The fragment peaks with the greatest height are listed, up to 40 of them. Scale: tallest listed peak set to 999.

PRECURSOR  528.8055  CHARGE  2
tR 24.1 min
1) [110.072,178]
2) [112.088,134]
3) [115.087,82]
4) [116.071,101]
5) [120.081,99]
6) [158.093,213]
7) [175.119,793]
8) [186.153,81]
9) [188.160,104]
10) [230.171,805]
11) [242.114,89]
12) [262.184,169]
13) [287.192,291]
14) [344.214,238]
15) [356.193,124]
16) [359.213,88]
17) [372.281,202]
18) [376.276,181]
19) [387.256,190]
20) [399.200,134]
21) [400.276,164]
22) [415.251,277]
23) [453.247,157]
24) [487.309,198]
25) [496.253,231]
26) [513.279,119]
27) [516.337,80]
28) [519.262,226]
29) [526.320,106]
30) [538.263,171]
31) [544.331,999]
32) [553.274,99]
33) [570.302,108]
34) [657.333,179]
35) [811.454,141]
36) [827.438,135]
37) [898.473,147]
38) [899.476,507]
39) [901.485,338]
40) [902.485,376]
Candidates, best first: {"(+229.16)-GEPGAAGIR": "about even"}
Observed mass: 1055.596 Da
Annotated peaks: y6 (544.331), intact tag (230.171), y1 (175.119), b1 (287.192), y1-NH3 (158.093), imm. R-NH3 (112.088), b3 (513.279), b4 (570.302)

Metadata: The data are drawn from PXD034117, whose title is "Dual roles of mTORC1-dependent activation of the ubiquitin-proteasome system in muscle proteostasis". In terms of species, the sample is from Mus musculus. Recorded for this sample: material: skeletal muscle. enzyme=trypsin. These spectra were measured on Q Exactive HF.